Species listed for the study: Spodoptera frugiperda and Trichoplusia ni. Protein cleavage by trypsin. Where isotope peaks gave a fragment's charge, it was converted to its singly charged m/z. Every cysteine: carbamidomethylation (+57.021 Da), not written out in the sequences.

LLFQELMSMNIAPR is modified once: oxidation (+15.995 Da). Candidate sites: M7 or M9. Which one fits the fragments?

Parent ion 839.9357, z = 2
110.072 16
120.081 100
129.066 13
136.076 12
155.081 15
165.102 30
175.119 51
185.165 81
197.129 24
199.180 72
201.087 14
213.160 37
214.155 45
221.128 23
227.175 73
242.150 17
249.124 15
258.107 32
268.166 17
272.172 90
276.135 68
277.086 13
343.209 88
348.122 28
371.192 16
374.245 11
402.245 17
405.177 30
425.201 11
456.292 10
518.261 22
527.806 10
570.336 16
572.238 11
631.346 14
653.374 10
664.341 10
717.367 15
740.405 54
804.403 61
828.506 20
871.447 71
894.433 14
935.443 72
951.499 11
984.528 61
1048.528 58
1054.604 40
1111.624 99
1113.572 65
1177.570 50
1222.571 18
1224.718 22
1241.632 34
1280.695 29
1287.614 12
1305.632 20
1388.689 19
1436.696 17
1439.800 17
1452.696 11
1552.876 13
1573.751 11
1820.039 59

Putting the modification on M9 matches y6 at 717.367 and y7 at 804.403; putting it on M7 does not. Modification site M9, peptide LLFQELMSM(ox)NIAPR.

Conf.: 0.99
Labelled peaks: 120.081 F immonium, 175.119 y1, 199.180 a2, 227.175 b2, 272.172 y2, 343.209 y3, 371.192 internal-QEL, 374.245 b3, 405.177 internal-FQE, 456.292 y4, 518.261 internal-LFQE, 570.336 y5, 631.346 b5, 653.374 y6-64, 717.367 y6, 740.405 y7-64, 804.403 y7, 871.447 y8-64, 935.443 y8, 984.528 y9-64, 1048.528 y9, 1113.572 y10-64, 1177.570 y10, 1241.632 y11-64, 1287.614 y11-18, 1305.632 y11, 1452.696 y12